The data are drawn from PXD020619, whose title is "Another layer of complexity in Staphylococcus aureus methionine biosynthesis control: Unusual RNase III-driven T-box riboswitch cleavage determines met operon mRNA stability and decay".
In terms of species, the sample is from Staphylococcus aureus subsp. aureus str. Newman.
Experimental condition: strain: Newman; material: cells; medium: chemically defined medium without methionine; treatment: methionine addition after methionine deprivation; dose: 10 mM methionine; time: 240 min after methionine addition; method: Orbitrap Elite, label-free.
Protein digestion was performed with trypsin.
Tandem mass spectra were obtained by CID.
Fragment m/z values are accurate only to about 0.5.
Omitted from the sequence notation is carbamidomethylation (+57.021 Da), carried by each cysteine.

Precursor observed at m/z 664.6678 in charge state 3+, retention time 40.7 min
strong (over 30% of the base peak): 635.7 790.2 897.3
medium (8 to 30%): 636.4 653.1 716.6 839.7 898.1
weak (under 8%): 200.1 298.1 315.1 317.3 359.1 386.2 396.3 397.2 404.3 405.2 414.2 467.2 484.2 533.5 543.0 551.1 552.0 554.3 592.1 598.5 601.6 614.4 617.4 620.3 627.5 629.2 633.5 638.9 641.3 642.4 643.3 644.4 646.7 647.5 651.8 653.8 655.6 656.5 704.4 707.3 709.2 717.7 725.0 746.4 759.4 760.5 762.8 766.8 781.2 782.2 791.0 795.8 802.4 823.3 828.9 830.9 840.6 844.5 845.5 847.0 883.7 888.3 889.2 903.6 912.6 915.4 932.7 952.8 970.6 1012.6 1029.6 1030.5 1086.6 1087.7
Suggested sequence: AQDVFETVSQKPHYTNK, probability 99%
Chemical formula: C88H134N24O29 | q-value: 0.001 | Species: Staphylococcus aureus | Measured neutral mass: 1990.982 Da
Fragment matches:
315.1 → b3
552.0 → y9(2+)
601.6 → y10(2+)
651.8 → y11(2+)
716.6 → y12(2+)
759.4 → y6
760.5 → y6+i
790.2 → y13(2+)
839.7 → y14(2+)
897.3 → y15(2+)